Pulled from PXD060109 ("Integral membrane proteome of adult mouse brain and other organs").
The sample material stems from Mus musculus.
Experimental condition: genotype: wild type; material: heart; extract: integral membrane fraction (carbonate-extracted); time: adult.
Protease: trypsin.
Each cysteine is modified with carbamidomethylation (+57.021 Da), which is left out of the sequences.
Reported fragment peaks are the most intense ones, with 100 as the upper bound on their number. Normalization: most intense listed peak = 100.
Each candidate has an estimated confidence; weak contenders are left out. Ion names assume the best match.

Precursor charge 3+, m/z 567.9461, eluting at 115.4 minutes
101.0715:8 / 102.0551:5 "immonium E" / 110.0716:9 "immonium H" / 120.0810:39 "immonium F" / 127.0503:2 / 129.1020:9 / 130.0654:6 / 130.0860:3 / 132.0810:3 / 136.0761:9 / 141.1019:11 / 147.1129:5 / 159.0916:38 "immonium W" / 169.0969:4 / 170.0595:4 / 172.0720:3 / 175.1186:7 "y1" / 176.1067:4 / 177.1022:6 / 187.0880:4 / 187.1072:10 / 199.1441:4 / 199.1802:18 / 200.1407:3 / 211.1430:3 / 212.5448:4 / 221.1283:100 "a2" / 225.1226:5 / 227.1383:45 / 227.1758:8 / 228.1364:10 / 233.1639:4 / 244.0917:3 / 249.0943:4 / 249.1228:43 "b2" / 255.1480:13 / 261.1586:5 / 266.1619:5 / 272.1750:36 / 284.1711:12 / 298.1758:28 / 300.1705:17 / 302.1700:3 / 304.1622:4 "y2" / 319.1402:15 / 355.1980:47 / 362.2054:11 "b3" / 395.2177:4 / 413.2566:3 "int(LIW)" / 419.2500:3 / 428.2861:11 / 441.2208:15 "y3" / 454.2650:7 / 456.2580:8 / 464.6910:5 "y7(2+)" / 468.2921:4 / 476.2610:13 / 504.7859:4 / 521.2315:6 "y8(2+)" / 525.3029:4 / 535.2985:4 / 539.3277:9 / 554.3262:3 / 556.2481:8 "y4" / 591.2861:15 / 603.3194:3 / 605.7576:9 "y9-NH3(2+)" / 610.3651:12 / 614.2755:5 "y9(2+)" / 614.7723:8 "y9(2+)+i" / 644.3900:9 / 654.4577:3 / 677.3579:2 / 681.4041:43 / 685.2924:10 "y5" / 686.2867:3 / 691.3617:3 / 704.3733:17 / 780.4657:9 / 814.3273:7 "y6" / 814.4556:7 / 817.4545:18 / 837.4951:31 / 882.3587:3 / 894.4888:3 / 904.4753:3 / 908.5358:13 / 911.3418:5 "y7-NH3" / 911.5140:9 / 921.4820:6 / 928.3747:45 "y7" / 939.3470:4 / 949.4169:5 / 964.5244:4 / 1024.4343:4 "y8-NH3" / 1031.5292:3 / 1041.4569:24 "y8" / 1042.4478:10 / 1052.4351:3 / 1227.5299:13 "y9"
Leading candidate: TFLIWINEEDHT[Formyl]R
Probability correct: 90%
Modified residues: formylation on T12
Elemental formula: C77H112N20O24
Monoisotopic mass: 1700.8158 Da
Error: +0.4 ppm
Matched intensity: 38%
Source protein: Creatine kinase S-type, mitochondrial (Ckmt2, Q6P8J7)
Position in protein: 258-270
Organism: Mus musculus
Precursor neutral mass: 1700.816 Da